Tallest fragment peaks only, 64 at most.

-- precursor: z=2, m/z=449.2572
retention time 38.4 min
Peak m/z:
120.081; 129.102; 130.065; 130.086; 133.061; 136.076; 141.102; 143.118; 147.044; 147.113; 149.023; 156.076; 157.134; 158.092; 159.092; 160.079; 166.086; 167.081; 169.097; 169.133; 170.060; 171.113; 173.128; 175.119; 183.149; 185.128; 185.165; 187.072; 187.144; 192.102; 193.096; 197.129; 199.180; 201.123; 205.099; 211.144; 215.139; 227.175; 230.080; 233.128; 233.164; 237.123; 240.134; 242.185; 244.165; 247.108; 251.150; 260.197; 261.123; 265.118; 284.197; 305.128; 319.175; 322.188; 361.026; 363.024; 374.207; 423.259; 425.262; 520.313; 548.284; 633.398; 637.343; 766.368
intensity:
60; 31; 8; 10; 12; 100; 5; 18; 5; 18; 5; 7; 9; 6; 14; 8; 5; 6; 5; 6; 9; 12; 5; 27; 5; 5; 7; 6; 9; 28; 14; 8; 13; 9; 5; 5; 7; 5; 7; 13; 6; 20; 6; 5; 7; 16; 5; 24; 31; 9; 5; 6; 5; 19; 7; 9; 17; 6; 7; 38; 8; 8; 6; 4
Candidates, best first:
  YTIPYIK | 99%
Chemical formula: C45H68N8O11 | Theoretical neutral mass: 896.5008 Da | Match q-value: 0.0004 | Observed mass: 896.500 Da | Peptide ends: one end was not made by the enzyme | Order not fixed by the main ion series: Y1-T2
Peak labels:
147.113  y1
260.197  y2
423.259  y3
520.313  y4
633.398  y5
265.118  b2
129.102  y1-H2O
130.086  y1-NH3
242.185  y2-H2O
247.108  b2-H2O
237.123  a2
374.207  internal IPY
136.076  immonium Y

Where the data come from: The analysed material came from Mus musculus. The protein sample was treated with trypsin for digestion. Recorded with HCD fragmentation (instrument: Q Exactive HF).